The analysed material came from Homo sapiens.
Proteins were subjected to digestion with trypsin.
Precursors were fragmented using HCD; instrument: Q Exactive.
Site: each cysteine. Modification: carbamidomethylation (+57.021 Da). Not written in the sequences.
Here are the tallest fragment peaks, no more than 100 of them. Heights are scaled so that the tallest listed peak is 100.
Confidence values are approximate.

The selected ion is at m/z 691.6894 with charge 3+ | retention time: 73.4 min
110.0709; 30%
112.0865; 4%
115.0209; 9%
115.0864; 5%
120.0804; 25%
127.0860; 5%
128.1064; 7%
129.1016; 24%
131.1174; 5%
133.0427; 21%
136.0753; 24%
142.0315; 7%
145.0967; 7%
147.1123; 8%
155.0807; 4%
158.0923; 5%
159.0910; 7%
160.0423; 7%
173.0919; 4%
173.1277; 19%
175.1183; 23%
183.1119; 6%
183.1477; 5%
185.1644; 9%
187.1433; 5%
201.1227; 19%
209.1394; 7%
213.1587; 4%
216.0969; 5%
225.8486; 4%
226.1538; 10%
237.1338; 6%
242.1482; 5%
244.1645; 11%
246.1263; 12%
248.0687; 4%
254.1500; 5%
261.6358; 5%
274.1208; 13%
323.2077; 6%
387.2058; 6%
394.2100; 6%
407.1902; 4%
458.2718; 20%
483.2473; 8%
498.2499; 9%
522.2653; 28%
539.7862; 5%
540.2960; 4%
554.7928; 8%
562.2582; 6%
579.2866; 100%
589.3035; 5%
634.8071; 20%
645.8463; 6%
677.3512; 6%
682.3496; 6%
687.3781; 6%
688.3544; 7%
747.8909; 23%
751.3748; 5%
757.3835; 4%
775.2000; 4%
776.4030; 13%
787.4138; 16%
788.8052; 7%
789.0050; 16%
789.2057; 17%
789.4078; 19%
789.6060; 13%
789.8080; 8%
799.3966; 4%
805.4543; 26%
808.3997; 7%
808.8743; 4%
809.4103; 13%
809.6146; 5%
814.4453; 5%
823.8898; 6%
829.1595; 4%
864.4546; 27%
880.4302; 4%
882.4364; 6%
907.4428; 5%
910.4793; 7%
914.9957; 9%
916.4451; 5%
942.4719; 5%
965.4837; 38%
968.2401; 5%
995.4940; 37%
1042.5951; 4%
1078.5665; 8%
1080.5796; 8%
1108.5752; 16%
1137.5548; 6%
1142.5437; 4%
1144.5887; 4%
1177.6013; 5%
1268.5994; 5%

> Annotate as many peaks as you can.
112.0865 [immonium R-NH3]; 127.0860 [internal GP-CO]; 133.0427 [immonium C(cam)]; 136.0753 [immonium Y]; 155.0807 [internal GP]; 158.0923 [y_1-NH3]; 173.1277 [a_2]; 175.1183 [y_1]; 183.1119 [b_2-H2O]; 201.1227 [b_2]; 246.1263 [internal IC-CO]; 261.6358 [y_4++]; 274.1208 [internal IC]; 387.2058 [internal ICL]; 407.1902 [internal PPPN(deam)]; 458.2718 [b_4]; 483.2473 [y_8++]; 498.2499 [b_9++]; 522.2653 [y_4]; 539.7862 [y_9++]; 554.7928 [b_10++]; 562.2582 [y_5-NH3]; 579.2866 [y_5]; 634.8071 [b_11++]; 682.3496 [b_12-H2O++]; 747.8909 [b_13++]; 776.4030 [b_14++]; 799.3966 [y_14-H2O++]; 805.4543 [y_7]; 808.3997 [y_14++]; 864.4546 [b_8]; 965.4837 [y_8]; 995.4940 [b_9]; 1078.5665 [y_9]; 1080.5796 [a_10]; 1108.5752 [b_10]; 1268.5994 [b_11]

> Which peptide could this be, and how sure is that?
LSTRPPPN(deam)MICLLGPSYR
Certainty: 95%

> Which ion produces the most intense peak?
The ion y_5 accounts for m/z 579.2866: the last 5 residues (GPSYR), charge 1+.

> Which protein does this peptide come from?
Bromodomain-containing protein 7 (BRD7, Q9NPI1), residues 564 to 581.

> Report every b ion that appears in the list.
b2, b4, b8, b9, b10, b11, b13 and b14.